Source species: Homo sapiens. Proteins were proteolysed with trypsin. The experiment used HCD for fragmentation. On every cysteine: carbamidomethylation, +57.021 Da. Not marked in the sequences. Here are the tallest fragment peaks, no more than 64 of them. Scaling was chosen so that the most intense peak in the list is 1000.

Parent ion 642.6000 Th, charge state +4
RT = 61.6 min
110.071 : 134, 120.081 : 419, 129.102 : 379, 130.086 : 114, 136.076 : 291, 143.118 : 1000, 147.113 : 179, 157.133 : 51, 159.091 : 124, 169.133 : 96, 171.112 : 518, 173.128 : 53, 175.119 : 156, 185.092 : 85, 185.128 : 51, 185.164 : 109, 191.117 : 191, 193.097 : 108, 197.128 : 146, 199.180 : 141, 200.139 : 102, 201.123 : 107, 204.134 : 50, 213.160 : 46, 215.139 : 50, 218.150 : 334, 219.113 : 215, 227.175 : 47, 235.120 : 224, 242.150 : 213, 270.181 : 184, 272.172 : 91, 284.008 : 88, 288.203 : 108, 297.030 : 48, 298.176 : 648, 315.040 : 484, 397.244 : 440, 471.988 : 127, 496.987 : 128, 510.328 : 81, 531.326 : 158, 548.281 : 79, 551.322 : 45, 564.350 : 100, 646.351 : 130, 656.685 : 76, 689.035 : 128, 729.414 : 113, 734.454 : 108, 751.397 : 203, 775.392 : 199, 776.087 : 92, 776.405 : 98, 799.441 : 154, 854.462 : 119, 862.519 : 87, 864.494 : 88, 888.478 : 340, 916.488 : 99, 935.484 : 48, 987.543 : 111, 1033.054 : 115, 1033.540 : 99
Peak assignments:
147.11 y1
218.15 y2
729.41 y7
916.49 y16^2
1033.54 y18^2
776.09 y20^3
171.11 b2
242.15 b3
129.10 y1-H2O
130.09 y1-NH3
200.14 y2-H2O
201.12 y2-NH3
143.12 a2
397.24 internal-PVSL
110.07 H immonium
120.08 F immonium
Best match: GLAFLPHQTVTIRFPCPVSLDAK 0.90
Elemental formula: C118H187N31O31S; Precursor mass error: -0.8 ppm; Source protein: IQ domain-containing protein N (IQCN, Q9H0B3); Organism: Homo sapiens